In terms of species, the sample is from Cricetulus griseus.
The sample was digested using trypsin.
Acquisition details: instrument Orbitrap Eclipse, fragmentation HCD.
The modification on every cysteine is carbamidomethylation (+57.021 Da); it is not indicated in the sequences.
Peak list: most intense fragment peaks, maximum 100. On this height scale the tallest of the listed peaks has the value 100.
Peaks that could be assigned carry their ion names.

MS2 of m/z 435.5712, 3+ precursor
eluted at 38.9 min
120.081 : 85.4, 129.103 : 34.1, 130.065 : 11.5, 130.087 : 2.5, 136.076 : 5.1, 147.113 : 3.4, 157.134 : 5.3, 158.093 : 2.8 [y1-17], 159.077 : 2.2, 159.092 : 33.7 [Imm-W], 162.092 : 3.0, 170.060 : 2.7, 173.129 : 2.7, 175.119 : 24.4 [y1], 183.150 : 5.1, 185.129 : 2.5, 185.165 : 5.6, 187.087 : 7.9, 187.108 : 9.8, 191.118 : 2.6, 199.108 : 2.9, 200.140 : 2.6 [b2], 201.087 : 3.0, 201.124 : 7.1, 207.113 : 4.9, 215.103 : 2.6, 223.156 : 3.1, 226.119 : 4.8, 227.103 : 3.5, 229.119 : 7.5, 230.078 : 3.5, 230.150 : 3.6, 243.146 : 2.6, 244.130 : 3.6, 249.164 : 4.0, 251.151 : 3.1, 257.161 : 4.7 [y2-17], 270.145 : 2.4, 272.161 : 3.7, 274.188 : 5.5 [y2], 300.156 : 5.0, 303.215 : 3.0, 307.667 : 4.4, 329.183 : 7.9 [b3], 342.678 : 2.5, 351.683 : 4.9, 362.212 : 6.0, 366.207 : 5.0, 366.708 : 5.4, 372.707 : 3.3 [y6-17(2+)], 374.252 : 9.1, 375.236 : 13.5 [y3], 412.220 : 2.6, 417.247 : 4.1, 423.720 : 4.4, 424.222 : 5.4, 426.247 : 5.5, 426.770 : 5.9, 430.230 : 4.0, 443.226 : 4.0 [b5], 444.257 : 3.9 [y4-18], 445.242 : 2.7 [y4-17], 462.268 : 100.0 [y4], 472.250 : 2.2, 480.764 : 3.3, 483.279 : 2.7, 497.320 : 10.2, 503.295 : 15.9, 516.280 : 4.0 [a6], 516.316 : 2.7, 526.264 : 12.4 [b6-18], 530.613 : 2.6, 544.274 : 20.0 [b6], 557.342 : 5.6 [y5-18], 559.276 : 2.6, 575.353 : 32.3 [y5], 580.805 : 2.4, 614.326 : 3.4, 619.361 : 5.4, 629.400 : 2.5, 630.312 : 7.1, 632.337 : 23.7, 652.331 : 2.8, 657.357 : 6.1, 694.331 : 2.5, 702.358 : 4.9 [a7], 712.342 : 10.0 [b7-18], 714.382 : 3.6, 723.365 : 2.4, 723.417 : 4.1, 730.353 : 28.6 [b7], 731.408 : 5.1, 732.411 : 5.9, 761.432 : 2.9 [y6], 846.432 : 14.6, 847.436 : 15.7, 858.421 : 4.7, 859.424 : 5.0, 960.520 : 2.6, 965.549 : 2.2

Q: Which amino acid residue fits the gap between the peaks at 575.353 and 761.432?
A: The match is tryptophan (W): gap 186.079, residue mass 186.079.

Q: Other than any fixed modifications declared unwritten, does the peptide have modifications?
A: No.

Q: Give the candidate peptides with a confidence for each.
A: {"KAEGGTWLSTVR": "99%"}
Probable second peptide in the scan: FSDKVEAIDVEEAKR, charge 4, m/z 434.73; its peaks: y2 303.215, y3 374.252, y4 503.295, y5 632.337, y6 731.408, y7 846.432